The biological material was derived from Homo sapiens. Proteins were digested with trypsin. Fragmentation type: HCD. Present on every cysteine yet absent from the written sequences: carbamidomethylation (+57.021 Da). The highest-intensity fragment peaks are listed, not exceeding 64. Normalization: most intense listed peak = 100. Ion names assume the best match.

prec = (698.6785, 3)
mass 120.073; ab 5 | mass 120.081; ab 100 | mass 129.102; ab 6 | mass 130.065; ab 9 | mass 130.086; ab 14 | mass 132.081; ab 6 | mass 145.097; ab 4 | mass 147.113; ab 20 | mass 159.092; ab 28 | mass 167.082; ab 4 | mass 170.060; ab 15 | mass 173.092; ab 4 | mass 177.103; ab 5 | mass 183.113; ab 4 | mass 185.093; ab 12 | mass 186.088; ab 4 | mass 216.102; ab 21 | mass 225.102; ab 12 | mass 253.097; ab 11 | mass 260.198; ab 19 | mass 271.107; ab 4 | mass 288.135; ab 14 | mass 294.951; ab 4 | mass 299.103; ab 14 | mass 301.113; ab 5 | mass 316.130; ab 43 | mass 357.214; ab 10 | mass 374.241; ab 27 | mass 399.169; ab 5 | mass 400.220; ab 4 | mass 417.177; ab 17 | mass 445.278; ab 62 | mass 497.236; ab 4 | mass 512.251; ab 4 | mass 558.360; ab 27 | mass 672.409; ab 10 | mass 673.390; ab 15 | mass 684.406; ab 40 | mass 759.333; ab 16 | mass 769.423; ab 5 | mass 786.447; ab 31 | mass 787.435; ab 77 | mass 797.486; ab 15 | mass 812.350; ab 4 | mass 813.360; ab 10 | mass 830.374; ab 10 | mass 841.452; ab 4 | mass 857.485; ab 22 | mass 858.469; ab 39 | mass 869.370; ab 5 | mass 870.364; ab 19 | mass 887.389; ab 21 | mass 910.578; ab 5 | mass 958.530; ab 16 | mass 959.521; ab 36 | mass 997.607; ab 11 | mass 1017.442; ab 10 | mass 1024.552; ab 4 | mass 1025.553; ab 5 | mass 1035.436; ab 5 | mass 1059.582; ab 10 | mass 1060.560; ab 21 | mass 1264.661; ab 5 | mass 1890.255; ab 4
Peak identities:
120.081 → F immonium
129.102 → y(1)-18
130.086 → y(1)-17
145.097 → internal TA-28
147.113 → y(1)
159.092 → W immonium
173.092 → internal TA
186.088 → internal AN
260.198 → y(2)
288.135 → a(2)
301.113 → internal NDA
316.130 → b(2)
357.214 → y(3)-17
374.241 → y(3)
399.169 → b(3)-18
417.177 → b(3)
445.278 → y(4)
512.251 → b(4)-18
558.360 → y(5)
673.390 → y(6)
759.333 → b(6)
787.435 → y(7)
830.374 → b(7)
841.452 → y(8)-17
858.469 → y(8)
870.364 → b(8)-17
887.389 → b(8)
959.521 → y(9)
1017.442 → b(9)-17
1060.560 → y(10)
1264.661 → y(12)
Proposed sequence: WETLNDAGFTTANN[Deamidated]IANLK, 0.80; else WETLNDAGFTTAN[Deamidated]NIANLK, 0.20
Protein: Cyclin-dependent kinase 2-interacting protein (CINP, Q9BW66) | Position in protein: 37-55 | Measured neutral mass: 2093.014 Da